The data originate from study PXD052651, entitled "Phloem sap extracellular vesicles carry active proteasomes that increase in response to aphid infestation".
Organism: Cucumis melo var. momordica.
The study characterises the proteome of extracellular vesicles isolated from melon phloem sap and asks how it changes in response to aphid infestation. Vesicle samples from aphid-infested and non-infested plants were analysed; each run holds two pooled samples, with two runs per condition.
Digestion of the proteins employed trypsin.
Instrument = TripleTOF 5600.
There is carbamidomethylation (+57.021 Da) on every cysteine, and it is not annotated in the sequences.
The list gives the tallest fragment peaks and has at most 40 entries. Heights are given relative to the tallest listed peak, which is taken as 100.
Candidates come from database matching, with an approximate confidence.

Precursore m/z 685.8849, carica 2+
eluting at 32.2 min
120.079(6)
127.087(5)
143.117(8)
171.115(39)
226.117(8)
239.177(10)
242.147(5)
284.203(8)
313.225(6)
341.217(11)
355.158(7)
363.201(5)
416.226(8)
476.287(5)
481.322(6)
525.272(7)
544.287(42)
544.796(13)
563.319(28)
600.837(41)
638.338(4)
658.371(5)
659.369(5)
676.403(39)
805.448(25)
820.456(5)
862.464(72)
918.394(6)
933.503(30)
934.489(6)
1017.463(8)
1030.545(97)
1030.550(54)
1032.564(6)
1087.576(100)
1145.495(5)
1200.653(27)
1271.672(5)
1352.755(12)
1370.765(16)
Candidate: VALGPAGELSLTSR (very high)
PTMs: none
Calculated mass: 1369.7565 Da
Mass error: -0.9 ppm
Explained intensity: 71%
Bond coverage: 11 of 13
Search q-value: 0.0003
Protein match: glucose-6-phosphate 1-epimerase (E5676_scaffold29G00930, A0A5D3BTI9)
Matched peaks: 1087.58: y11, 862.46: y8, 1030.55: y10, 544.29: y11^2+, 600.84: y12^2+, 676.40: y6, 171.12: b2, 933.50: y9, 563.32: y5, 1200.65: y12, 805.45: y7, 1370.77: precursor, 341.22: b4, 143.12: a2, 284.20: b3, 313.23: a4, 363.20: y3, 659.37: y6-17, 476.29: y4, 1271.67: y13